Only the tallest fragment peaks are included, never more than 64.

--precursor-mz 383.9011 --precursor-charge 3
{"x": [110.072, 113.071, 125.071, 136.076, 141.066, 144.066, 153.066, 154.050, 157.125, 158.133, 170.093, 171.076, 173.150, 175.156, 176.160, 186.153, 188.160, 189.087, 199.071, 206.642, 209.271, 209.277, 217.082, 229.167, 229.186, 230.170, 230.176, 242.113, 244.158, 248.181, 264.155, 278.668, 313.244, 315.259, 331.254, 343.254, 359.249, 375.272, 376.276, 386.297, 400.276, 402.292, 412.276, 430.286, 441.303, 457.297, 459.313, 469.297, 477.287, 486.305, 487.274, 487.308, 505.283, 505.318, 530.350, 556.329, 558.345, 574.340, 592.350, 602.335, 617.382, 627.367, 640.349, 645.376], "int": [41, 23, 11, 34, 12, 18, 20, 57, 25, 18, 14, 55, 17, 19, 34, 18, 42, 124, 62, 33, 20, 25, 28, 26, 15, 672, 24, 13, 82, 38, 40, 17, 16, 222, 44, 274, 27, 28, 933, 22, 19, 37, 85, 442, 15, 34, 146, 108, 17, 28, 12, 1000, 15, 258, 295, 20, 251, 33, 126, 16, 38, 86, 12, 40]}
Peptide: (tmt)-ISGASEK(tmt)
Est. probability: 0.99
Formula: C44[13C]8H90N10[15N]2O16
Mass error: +0.7 ppm
Intensity explained: 84%
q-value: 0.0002
Precursor neutral mass: 1148.681 Da
Identified fragments: 487.31 (b3), 376.28 (y1), 230.17 (whole tag), 430.29 (b2), 530.35 (a4), 343.25 (b1), 505.32 (y2), 558.35 (b4), 315.26 (a1), 459.31 (a3), 592.35 (y3), 189.09 (int SE-CO), 469.30 (b3-H2O), 627.37 (b5-H2O), 412.28 (b2-H2O), 244.16 (y2-H2O++), 199.07 (int SE-H2O), 645.38 (b5), 617.38 (a5), 402.29 (a2), 574.34 (y3-H2O), 217.08 (int SE), 359.25 (y1-NH3)

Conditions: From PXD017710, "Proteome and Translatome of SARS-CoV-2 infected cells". The sample comes from Homo sapiens. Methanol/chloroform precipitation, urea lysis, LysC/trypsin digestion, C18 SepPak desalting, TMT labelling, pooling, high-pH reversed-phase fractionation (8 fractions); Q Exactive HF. Conditions of this sample: run type: fraction series; material: cells; fraction: 4. Proteins were cut into peptides with trypsin. These are HCD spectra acquired on Q Exactive HF.